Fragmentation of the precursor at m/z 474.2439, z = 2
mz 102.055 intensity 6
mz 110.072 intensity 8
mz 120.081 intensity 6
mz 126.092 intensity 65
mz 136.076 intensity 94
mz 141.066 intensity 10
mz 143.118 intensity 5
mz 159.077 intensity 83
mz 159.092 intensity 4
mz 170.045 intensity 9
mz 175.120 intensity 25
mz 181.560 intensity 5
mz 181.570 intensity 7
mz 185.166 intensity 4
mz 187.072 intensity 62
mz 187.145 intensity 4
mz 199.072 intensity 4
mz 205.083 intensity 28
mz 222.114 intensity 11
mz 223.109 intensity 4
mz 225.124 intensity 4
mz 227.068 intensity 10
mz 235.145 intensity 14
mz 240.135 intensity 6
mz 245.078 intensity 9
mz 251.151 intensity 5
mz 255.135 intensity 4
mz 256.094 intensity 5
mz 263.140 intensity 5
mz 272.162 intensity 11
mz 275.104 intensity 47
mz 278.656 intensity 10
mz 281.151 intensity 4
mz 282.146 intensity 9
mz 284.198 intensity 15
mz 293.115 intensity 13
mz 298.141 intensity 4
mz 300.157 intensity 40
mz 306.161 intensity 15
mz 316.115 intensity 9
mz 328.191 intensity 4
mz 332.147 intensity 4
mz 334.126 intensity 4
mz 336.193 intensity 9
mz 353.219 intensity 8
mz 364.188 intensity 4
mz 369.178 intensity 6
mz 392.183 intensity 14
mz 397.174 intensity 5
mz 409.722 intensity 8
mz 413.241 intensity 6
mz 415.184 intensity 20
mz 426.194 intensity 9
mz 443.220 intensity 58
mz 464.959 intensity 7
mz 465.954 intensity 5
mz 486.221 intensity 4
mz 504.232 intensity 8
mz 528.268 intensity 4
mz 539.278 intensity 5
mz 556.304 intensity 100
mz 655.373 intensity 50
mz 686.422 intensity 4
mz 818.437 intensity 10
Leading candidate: (+42.01)-SYVIHMR
Match confidence: 90%
Runners-up: -
Mods: acetylation on the N-terminus
Calculated mass: 946.4695 Da
Precursor error: +4.0 ppm
Explained intensity: 49%
Organism: Saccharomyces cerevisiae
Annotated peaks:
mz 102.055 intensity 6 "a1"
mz 110.072 intensity 8 "immonium H"
mz 120.081 intensity 6 "none"
mz 126.092 intensity 65 "none"
mz 136.076 intensity 94 "immonium Y"
mz 141.066 intensity 10 "none"
mz 143.118 intensity 5 "none"
mz 159.077 intensity 83 "none"
mz 159.092 intensity 4 "none"
mz 170.045 intensity 9 "none"
mz 175.120 intensity 25 "y1"
mz 181.560 intensity 5 "none"
mz 181.570 intensity 7 "none"
mz 185.166 intensity 4 "none"
mz 187.072 intensity 62 "none"
mz 187.145 intensity 4 "none"
mz 199.072 intensity 4 "none"
mz 205.083 intensity 28 "none"
mz 222.114 intensity 11 "none"
mz 223.109 intensity 4 "none"
mz 225.124 intensity 4 "none"
mz 227.068 intensity 10 "none"
mz 235.145 intensity 14 "int. YV-CO"
mz 240.135 intensity 6 "none"
mz 245.078 intensity 9 "none"
mz 251.151 intensity 5 "int. IH"
mz 255.135 intensity 4 "none"
mz 256.094 intensity 5 "none"
mz 263.140 intensity 5 "int. YV"
mz 272.162 intensity 11 "none"
mz 275.104 intensity 47 "b2-H2O"
mz 278.656 intensity 10 "y4(2+)"
mz 281.151 intensity 4 "none"
mz 282.146 intensity 9 "none"
mz 284.198 intensity 15 "none"
mz 293.115 intensity 13 "b2"
mz 298.141 intensity 4 "none"
mz 300.157 intensity 40 "none"
mz 306.161 intensity 15 "y2"
mz 316.115 intensity 9 "none"
mz 328.191 intensity 4 "y5(2+)"
mz 332.147 intensity 4 "none"
mz 334.126 intensity 4 "none"
mz 336.193 intensity 9 "none"
mz 353.219 intensity 8 "none"
mz 364.188 intensity 4 "a3"
mz 369.178 intensity 6 "none"
mz 392.183 intensity 14 "b3"
mz 397.174 intensity 5 "none"
mz 409.722 intensity 8 "y6(2+)"
mz 413.241 intensity 6 "none"
mz 415.184 intensity 20 "none"
mz 426.194 intensity 9 "y3-NH3"
mz 443.220 intensity 58 "y3"
mz 464.959 intensity 7 "none"
mz 465.954 intensity 5 "none"
mz 486.221 intensity 4 "none"
mz 504.232 intensity 8 "none"
mz 528.268 intensity 4 "none"
mz 539.278 intensity 5 "y4-NH3"
mz 556.304 intensity 100 "y4"
mz 655.373 intensity 50 "y5"
mz 686.422 intensity 4 "none"
mz 818.437 intensity 10 "y6"

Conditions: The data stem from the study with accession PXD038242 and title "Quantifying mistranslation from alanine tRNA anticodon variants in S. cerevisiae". The sample originates from Saccharomyces cerevisiae. Conditions of this sample: material: cells; medium: medium lacking leucine and uracil. Protease for the digest: trypsin. For these measurements the instrument was Orbitrap Eclipse and fragmentation was done by HCD.